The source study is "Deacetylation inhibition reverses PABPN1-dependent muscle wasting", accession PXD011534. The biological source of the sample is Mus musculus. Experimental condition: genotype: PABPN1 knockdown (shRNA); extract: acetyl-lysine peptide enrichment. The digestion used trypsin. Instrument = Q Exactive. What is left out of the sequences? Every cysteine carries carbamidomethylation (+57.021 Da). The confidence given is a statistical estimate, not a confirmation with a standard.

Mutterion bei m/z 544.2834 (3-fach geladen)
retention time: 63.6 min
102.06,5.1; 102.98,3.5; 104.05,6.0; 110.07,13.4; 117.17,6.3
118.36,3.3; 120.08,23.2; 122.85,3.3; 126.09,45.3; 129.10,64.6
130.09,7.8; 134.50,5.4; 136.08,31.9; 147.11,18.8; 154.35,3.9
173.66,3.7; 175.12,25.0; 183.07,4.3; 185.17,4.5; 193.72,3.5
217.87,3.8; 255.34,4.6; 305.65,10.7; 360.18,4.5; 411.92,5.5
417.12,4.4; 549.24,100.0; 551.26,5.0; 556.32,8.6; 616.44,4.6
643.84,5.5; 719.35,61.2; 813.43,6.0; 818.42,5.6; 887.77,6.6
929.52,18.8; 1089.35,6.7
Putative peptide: KQWLQEVK[+42.0106]GMADR
Confidence in the match: 0.90
Mods: acetylation on K8
Molecular formula: C71H115N21O21S
Monoisotopic mass: 1629.8297 Da
Error: -0.8 ppm
Share of listed intensity explained: 53%
Measured neutral mass: 1629.828 Da
Residues whose order the peaks leave open: K1-L4, Q5-E6, G9-D12
Identified fragments: 102.06 is imm E | 104.05 is imm M | 120.08 is b2-H2O++ | 126.09 is imm K(ac)-NH3 | 175.12 is y1 | 360.18 is y6++ | 549.24 is y5 | 556.32 is b4 | 719.35 is y6 | 813.43 is b6 | 818.42 is y7